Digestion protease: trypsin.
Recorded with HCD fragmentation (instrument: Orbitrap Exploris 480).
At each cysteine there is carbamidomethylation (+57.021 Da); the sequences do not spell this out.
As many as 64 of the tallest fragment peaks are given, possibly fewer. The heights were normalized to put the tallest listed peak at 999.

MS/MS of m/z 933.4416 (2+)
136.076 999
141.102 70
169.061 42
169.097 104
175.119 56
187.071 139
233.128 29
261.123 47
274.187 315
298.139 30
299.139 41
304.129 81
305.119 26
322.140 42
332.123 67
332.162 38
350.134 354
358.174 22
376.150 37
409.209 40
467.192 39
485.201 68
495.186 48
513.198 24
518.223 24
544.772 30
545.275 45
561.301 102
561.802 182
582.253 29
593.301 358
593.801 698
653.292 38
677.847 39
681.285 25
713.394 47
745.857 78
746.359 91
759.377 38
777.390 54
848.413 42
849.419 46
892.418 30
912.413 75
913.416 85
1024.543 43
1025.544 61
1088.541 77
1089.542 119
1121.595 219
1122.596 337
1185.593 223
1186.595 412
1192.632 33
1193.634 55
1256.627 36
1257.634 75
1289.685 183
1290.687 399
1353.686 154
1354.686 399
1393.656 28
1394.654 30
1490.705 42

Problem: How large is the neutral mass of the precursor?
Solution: It is 1864.869 Da, since (m/z − 1.00728) × 2 gives that value.

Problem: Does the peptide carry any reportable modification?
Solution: Yes, it bears oxidation on M13.

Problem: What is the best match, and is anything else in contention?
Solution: EGYYPAPPVDQLM(ox)DVR (confidence 0.99)

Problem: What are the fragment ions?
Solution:
  136.08 immonium Y
  169.06 b2-H2O
  175.12 y1
  187.07 b2
  274.19 y2
  322.14 a3
  332.12 b3-H2O
  332.16 internal YPA
  350.13 b3
  409.21 internal PPVD
  485.20 a4
  495.19 b4-H2O
  513.20 b4
  544.77 y9^2
  561.30 y10-CH4SO^2
  593.30 y10^2
  653.29 a6
  681.29 b6
  713.39 y6-CH4SO
  759.38 y6-H2O
  777.39 y6
  892.42 y7
  1024.54 y9-CH4SO
  1088.54 y9
  1121.60 y10-CH4SO
  1185.59 y10
  1192.63 y11-CH4SO
  1256.63 y11
  1289.69 y12-CH4SO
  1353.69 y12